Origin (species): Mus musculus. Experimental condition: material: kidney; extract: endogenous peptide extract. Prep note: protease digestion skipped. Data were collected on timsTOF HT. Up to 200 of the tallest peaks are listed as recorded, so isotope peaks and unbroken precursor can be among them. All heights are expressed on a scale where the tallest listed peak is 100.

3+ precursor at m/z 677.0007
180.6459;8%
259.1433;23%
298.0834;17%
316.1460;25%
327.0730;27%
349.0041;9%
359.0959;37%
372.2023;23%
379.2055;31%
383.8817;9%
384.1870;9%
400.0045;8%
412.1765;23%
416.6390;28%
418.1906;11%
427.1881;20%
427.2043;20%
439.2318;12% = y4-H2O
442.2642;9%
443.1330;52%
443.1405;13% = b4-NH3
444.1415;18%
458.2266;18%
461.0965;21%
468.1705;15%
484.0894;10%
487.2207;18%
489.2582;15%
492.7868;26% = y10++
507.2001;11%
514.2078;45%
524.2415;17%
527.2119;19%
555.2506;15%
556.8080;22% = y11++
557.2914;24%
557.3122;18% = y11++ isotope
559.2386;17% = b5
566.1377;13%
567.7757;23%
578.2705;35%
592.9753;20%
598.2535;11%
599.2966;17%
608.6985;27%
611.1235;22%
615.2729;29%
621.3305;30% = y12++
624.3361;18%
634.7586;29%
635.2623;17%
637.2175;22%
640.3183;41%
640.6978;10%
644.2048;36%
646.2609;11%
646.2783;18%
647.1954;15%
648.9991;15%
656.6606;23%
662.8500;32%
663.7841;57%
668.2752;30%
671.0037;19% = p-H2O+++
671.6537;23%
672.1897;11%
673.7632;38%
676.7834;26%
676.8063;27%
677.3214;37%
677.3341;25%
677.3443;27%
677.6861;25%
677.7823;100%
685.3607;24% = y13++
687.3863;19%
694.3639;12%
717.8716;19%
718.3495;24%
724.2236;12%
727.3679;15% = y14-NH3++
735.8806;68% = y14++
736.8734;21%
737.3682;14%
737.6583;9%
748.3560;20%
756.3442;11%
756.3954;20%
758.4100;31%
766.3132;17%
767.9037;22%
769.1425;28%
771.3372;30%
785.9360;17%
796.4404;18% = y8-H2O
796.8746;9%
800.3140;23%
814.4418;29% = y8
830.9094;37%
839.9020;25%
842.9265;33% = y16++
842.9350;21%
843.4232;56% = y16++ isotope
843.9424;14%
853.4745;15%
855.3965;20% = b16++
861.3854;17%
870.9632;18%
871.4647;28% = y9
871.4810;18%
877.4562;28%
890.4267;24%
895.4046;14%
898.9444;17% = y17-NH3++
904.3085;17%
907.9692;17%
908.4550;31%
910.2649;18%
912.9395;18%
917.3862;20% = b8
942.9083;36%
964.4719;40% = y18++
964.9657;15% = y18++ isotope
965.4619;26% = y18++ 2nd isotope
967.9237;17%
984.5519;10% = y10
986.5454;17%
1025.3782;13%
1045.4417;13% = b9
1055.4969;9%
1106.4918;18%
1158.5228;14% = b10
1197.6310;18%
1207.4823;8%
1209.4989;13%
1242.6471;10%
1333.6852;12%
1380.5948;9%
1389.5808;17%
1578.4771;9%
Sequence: TNEDVTQEQLGGAKTHTTV (confidence 0.99)
Modifications: none; Precursor mass error: +2.1 ppm; Bonds covered: 10 of 18; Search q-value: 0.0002; Protein: Propionyl-CoA carboxylase beta chain, mitochondrial (Pccb, Q99MN9); Location: 237-255; Precursor neutral mass: 2027.980 Da; Stretches of unproven order: N2-E3, D4-V5, G12-H16, T17-V19